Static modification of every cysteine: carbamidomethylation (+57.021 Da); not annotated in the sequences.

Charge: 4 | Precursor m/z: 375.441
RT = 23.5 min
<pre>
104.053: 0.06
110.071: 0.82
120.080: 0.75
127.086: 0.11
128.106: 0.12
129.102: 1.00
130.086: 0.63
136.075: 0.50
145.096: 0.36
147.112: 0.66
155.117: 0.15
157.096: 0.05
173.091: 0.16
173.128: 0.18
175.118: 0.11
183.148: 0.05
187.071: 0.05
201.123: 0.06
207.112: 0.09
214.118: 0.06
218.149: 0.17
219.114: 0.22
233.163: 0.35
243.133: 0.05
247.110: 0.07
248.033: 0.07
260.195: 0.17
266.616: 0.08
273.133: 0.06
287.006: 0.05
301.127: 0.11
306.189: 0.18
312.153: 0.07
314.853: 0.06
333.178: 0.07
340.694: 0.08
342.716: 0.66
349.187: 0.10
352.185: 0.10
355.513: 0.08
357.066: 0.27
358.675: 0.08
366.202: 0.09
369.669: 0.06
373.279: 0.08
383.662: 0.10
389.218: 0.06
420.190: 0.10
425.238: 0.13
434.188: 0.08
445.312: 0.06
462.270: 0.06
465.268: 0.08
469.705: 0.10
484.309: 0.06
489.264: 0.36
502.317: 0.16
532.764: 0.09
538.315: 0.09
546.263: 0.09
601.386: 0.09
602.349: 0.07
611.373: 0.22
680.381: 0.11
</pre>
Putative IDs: {"VTAYHEAGHALMAK": "99%"}
Modified residues: none
Molecular formula: C66H103N19O19S
Theoretical neutral mass: 1497.7398 Da
Cleavages seen: 7 of 13
Protein: ATP-dependent zinc metalloprotease FtsH (ftsH, A0A0K2GB75)
Protein's organism: Nitrospira moscoviensis
Stretches of unproven order: V1-T2, A3-Y4, H5-A7, G8-A10
Ions assigned:
129.102  y1-H2O
110.071  imm(H)
147.112  y1
130.086  y1-NH3
136.075  imm(Y)
173.128  a2
218.149  y2
349.187  y3
532.764  y10++
355.513  y10+++
104.053  imm(M)
201.123  b2
462.270  y4
243.133  y7+++

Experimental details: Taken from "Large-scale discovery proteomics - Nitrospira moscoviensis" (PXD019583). This one is from Nitrospira moscoviensis. Sample details: run type: fraction series; strain: M-1; genome: NZ_CP011801.1; material: cells; medium: NOB mineral salts medium with nitrite; setting: membrane bioreactor, steady state; extract: soluble protein fraction, high pH reversed-phase fractionated; fraction: high pH fraction 4. The sample was digested using trypsin. The data come from Q Exactive.